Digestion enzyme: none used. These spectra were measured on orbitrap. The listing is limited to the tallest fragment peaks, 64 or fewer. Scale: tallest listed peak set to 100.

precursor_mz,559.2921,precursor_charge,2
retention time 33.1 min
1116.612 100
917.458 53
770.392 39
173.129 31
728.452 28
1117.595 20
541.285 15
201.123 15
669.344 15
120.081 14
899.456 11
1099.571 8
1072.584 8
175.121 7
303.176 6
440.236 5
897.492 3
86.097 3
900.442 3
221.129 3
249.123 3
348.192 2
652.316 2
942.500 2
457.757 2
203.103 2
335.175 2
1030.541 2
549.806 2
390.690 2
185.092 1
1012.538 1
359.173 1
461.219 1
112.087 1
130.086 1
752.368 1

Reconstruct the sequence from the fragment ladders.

The neutral mass calculated from the precursor m/z 559.2921 and charge 2+ is 1116.570 Da.

Reading from the C-terminal end, the y series starts at water plus a proton (19.018):
y1 175.121: +156.103 = R
y2 303.176: +128.055 = Q
y3 440.236: +137.060 = H
y4 541.285: +101.049 = T
y5 669.344: +128.059 = Q
y6 770.392: +101.048 = T
y7 917.458: +147.066 = F
y8 1030.541: +113.083 = L/I
The whole peptide (MH+) lies 87.04 above the last y ion, matching S

b ions, from the N-terminus, starting at a proton (1.007):
b2 201.123: +200.116 = maybe L/I + S, or T + V; order not shown
b3 348.192: +147.069 = F

So the match is SLFTQTHQR, and its mass works out to 1116.568 Da. Note that the steps do not separate L from I.

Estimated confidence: firm
Ion assignments: 86.097 -> imm(L/I), 112.087 -> imm(R-NH3), 120.081 -> imm(F), 173.129 -> a2+, 175.121 -> y1+, 201.123 -> b2+, 221.129 -> FT-CO internal, 249.123 -> FT internal, 303.176 -> y2+, 335.175 -> y5++, 348.192 -> b3+, 440.236 -> y3+, 541.285 -> y4+, 652.316 -> y5-NH3+, 669.344 -> y5+, 770.392 -> y6+, 899.456 -> y7-H2O+, 917.458 -> y7+, 1012.538 -> y8-H2O+, 1030.541 -> y8+